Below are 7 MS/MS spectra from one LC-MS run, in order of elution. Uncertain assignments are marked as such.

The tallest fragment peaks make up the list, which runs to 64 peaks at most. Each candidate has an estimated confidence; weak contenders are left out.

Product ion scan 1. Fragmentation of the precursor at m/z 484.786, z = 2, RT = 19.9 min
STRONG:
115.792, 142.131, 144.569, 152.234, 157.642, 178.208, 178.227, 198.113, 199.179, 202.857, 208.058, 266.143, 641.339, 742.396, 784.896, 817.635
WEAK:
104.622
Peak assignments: [(742.396, "y5"), (199.179, "a2"), (641.339, "y4")]
Proposed peptide: LLTSHK[+114.0429]R (prob. 90%)
Intensity explained: 27%
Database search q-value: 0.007
Precursor neutral mass: 967.557 Da
Order not fixed by the main ion series: S4-R7

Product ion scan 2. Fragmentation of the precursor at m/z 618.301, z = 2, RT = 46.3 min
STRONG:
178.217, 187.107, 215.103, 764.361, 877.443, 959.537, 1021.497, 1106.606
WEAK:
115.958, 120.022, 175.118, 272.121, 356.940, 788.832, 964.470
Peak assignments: [(187.107, "a2"), (1021.497, "y8"), (764.361, "y5"), (877.443, "y6"), (215.103, "b2"), (964.470, "y7"), (272.121, "b3")]
Proposed peptide: DVGSLDEK[+114.0429]MK (prob. 80%); DVGSLDEKMK[+114.0429] (prob. 10%)
Localization is not certain.
Precursor neutral mass: 1234.587 Da

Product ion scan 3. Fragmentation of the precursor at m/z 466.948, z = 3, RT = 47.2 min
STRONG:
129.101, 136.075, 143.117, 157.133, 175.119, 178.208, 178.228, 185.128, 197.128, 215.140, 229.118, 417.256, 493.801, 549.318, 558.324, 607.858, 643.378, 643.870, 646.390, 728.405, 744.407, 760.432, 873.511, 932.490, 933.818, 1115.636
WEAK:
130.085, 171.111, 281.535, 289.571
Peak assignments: [(873.511, "y6"), (157.133, "a2"), (607.858, "y9^2+"), (129.101, "y1-H2O"), (760.432, "y5"), (558.324, "y8^2+"), (185.128, "b2"), (549.318, "y8-H2O^2+"), (493.801, "y7^2+"), (1115.636, "y8"), (646.390, "y4"), (643.378, "y10^2+"), (130.085, "y1-NH3")]
Proposed peptide: LAVEILNKEK[+114.0429]K (prob. 50%); LAVEILNK[+114.0429]EKK (prob. 45%)
Localization is not certain.
Precursor neutral mass: 1397.822 Da

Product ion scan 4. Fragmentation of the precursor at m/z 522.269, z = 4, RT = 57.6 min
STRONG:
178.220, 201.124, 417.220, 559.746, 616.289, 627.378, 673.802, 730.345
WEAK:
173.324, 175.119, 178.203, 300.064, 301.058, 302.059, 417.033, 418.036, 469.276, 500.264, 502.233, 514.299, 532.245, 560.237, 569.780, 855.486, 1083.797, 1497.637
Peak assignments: [(673.802, "y11^2+"), (616.289, "y10^2+"), (559.746, "y9^2+"), (730.345, "y12^2+"), (417.220, "y3"), (627.378, "b5"), (201.124, "int SL"), (502.233, "y8^2+"), (532.245, "y4"), (855.486, "b7"), (514.299, "int K[+114.0429]SLA"), (175.119, "y1")]
Proposed peptide: LK[+114.0429]SLALDIDRDAEDQNR (prob. 98%)
Intensity explained: 58%
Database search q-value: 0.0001
Precursor neutral mass: 2085.047 Da
Order not fixed by the main ion series: L1-A5, R10-E13, Q15-N16

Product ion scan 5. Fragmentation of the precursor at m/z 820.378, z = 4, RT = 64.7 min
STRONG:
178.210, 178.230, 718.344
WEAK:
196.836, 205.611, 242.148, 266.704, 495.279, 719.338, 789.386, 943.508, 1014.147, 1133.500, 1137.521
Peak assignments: [(718.344, "y6"), (1137.521, "b10"), (789.386, "y7"), (242.148, "b2")]
Proposed peptide: LQNGDLDHMIPQHC[+57.0215]SSELDGK[+114.0429]APMVDEK (prob. 60%); something else (prob. 40%)
Precursor neutral mass: 3277.483 Da

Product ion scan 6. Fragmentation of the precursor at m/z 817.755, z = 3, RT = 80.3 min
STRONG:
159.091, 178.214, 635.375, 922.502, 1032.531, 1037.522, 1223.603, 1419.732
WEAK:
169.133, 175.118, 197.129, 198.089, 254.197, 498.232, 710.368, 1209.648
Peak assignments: [(1223.603, "y10"), (1037.522, "y9"), (1419.732, "y12"), (922.502, "y8"), (1032.531, "b9"), (159.091, "W immonium"), (635.375, "y5"), (710.368, "y12^2+"), (175.118, "y1"), (197.129, "int PV"), (169.133, "int PV-CO"), (498.232, "int PVWD")]
Proposed peptide: TK[+114.0429]TISQTSAPVWDESASFLIR (prob. 90%)
Intensity explained: 64%
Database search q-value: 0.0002
Precursor neutral mass: 2450.243 Da
Order not fixed by the main ion series: T1-A9, P10-V11, E14-A16, S17-I20

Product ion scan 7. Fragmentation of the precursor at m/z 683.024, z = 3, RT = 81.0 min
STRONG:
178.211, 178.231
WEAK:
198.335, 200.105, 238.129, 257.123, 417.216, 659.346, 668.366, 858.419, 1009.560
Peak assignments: [(659.346, "y7"), (417.216, "y5"), (257.123, "b3"), (200.105, "b2")]
Proposed peptide: AQGLETLFSK[+114.0429]AQELGGAGR (prob. 60%); something else (prob. 40%)
Precursor neutral mass: 2046.050 Da

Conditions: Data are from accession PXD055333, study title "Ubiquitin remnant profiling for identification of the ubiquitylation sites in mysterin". Sample source (organism): Homo sapiens. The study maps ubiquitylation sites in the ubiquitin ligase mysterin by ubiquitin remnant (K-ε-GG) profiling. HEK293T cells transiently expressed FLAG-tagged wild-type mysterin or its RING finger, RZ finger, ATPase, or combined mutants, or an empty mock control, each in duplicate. Recorded for this sample: strain: HEK293T; material: cells; genotype: mysterin RING finger and RZ finger mutant (H4014N/H4509A) overexpression; extract: K-ε-GG ubiquitin remnant peptide enrichment. Protein digestion was performed with trypsin. Fragmentation: HCD; instrument: Orbitrap Fusion Lumos.